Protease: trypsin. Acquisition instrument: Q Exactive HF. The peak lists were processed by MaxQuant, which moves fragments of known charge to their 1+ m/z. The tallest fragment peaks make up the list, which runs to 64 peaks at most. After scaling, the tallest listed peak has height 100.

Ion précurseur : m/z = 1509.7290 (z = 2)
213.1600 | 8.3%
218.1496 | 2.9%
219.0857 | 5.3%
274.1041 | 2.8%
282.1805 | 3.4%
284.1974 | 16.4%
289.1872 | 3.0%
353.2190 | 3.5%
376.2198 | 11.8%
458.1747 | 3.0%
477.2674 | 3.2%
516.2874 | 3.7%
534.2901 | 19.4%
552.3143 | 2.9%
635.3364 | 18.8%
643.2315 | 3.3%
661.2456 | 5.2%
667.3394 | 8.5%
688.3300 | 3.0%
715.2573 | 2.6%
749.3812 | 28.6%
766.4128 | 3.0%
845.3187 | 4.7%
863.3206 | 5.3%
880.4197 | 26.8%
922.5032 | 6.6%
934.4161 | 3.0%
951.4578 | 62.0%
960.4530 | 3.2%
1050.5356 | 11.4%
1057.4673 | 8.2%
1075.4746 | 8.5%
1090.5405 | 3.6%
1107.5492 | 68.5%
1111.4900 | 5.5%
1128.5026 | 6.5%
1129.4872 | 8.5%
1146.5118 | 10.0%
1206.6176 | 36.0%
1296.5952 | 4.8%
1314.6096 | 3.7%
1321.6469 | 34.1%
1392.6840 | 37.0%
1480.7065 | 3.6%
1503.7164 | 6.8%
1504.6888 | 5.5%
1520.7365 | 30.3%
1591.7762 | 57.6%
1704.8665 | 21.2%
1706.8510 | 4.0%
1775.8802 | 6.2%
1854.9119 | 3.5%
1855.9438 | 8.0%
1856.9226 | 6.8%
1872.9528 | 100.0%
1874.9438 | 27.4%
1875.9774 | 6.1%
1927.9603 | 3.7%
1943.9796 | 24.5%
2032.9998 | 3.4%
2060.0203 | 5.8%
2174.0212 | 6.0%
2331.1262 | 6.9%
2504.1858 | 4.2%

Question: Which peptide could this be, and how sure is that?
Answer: LVAMTGDGTNDAPALAQADVGVAMNTGTSAAK
Confidence: 99%

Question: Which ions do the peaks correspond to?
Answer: 213.1600 -> b2, 218.1496 -> y2, 274.1041 -> int. TGD, 282.1805 -> int. PAL, 284.1974 -> b3, 289.1872 -> y3, 353.2190 -> int. APAL, 376.2198 -> y4, 477.2674 -> y5, 516.2874 -> b5, 534.2901 -> y6, 552.3143 -> int. PALAQA, 635.3364 -> y7, 688.3300 -> b7, 749.3812 -> y8, 880.4197 -> y9, 951.4578 -> y10, 960.4530 -> b10, 1050.5356 -> y11, 1057.4673 -> b11-H2O, 1075.4746 -> b11, 1107.5492 -> y12, 1128.5026 -> b12-H2O, 1129.4872 -> b12-NH3, 1146.5118 -> b12, 1206.6176 -> y13, 1296.5952 -> b14-H2O, 1314.6096 -> b14, 1321.6469 -> y14, 1392.6840 -> y15, 1480.7065 -> b16-H2O, 1503.7164 -> y16-NH3, 1520.7365 -> y16, 1591.7762 -> y17, 1704.8665 -> y18, 1872.9528 -> y20, 1943.9796 -> y21, 2331.1262 -> y25

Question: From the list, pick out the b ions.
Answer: b2, b3, b5, b7, b10, b11, b12 and b14.

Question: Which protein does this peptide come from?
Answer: Potassium-transporting ATPase ATP-binding subunit (kdpB2, A0ABY3Z5S6), residues 565 to 596 (not unique: other genes encoding it, 1).

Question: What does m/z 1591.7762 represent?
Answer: m/z 1591.7762, ion y17, the last 17 residues (AQADVGVAMNTGTSAAK), charge 1+.

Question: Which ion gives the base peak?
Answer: The peak at m/z 1872.9528 is the ion y20, which here means the last 20 residues (PALAQADVGVAMNTGTSAAK), charge 1+.